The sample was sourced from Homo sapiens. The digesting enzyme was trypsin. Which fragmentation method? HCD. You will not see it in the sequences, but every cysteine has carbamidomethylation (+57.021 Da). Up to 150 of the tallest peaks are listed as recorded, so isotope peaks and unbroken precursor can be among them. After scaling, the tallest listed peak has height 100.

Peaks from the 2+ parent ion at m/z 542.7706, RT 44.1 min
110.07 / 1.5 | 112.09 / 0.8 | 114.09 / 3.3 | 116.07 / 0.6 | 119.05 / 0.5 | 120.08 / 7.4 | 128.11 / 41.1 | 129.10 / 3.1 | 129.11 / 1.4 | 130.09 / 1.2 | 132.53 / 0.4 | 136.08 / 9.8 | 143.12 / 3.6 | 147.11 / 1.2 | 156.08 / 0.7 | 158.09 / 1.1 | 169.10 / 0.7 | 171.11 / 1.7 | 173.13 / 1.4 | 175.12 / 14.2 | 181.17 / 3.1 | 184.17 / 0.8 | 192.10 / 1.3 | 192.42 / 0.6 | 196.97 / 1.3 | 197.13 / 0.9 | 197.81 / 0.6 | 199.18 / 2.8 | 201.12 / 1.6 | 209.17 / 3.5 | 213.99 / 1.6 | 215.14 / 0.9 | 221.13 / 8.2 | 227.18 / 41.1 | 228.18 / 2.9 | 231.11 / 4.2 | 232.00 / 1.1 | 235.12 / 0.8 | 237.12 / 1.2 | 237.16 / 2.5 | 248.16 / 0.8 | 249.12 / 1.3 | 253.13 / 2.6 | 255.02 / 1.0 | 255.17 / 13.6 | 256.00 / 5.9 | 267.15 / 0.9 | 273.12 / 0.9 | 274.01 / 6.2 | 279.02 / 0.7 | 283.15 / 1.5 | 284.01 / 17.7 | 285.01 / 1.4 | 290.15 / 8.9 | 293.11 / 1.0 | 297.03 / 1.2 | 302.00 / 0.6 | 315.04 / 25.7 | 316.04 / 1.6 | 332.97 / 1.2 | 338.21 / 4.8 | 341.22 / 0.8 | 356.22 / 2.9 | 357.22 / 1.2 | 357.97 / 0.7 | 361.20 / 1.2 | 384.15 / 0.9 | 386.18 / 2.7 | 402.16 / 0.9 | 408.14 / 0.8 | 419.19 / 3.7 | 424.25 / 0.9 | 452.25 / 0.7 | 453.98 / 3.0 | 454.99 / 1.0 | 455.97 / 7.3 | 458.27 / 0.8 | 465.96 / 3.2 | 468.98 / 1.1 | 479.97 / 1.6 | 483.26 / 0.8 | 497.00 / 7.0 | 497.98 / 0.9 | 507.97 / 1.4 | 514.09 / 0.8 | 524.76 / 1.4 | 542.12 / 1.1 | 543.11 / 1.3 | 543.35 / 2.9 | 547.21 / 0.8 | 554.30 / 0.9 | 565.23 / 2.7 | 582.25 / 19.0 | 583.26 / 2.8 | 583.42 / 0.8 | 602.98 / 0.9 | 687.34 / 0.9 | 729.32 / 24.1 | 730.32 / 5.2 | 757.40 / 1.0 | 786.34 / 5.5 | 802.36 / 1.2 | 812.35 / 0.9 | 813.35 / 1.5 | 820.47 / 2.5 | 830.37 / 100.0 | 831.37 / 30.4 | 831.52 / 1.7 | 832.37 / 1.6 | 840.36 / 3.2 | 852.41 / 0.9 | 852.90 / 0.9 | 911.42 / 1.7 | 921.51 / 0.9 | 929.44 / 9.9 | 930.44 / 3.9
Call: (ac)-LVTFYEDR
How sure: very strong, 99%
Modifications: acetylation on the N-terminus; Chemical formula: C50H73N11O16; Calculated mass: 1083.5237 Da; Mass error: +2.7 ppm; Matched intensity: 68%; Bonds covered: 7 of 7; Protein match: Ketimine reductase mu-crystallin (CRYM, Q14894); Precursor neutral mass: 1083.527 Da; Order not shown by the fragments: none
Marked peaks:
112.09,immonium R-NH3
120.08,immonium F
128.11,a1
129.11,a1 isotope
136.08,immonium Y
158.09,y1-NH3
173.13,internal VT-CO
175.12,y1
201.12,internal VT
221.13,internal TF-CO
227.18,a2
228.18,a2 isotope
237.16,b2-H2O
249.12,internal TF
255.17,b2
273.12,y2-NH3
290.15,y2
293.11,internal YE
338.21,b3-H2O
356.22,b3
402.16,y3-NH3
419.19,y3
565.23,y4-NH3
582.25,y4
583.26,y4 isotope
729.32,y5
730.32,y5 isotope
812.35,y6-H2O
813.35,y6-NH3
830.37,y6
831.37,y6 isotope
832.37,y6 2nd isotope
911.42,y7-H2O
929.44,y7
930.44,y7 isotope